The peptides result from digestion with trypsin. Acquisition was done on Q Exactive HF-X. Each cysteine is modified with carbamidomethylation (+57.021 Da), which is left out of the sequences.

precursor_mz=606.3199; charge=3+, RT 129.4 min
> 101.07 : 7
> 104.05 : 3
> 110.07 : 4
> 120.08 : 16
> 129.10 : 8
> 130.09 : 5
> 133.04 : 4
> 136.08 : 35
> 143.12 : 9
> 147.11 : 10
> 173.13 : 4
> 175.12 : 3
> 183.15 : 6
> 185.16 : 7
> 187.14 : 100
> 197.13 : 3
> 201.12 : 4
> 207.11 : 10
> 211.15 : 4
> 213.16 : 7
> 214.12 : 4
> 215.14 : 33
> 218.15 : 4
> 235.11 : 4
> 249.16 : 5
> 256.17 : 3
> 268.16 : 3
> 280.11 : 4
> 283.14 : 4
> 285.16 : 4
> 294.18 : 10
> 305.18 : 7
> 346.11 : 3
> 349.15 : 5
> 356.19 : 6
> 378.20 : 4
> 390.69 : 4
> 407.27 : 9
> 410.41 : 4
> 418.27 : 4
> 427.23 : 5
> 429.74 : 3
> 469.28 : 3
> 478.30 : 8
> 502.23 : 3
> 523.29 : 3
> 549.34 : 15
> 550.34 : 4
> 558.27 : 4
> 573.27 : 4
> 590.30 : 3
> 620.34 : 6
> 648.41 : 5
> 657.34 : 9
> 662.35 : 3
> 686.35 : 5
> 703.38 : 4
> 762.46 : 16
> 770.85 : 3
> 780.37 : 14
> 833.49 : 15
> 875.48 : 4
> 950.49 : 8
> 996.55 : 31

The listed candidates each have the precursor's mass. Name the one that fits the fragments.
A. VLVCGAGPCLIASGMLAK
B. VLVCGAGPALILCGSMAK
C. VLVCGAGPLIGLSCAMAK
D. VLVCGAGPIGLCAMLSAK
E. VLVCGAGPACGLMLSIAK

D, i.e. VLVCGAGPIGLCAMLSAK. The number of matched b and y ions is 4 for A, 4 for B, 7 for C, 10 for D and 5 for E.

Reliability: 0.99
Labelled peaks:
- Imm-M, 104.05
- y1-H2O, 129.10
- y1-NH3, 130.09
- Imm-C(cam), 133.04
- y1, 147.11
- a2, 185.16
- y2-NH3, 201.12
- b2, 213.16
- y2, 218.15
- y3, 305.18
- y7²⁺, 390.69
- y4, 418.27
- y6, 620.34
- b7, 657.34
- y7, 780.37
- y9, 950.49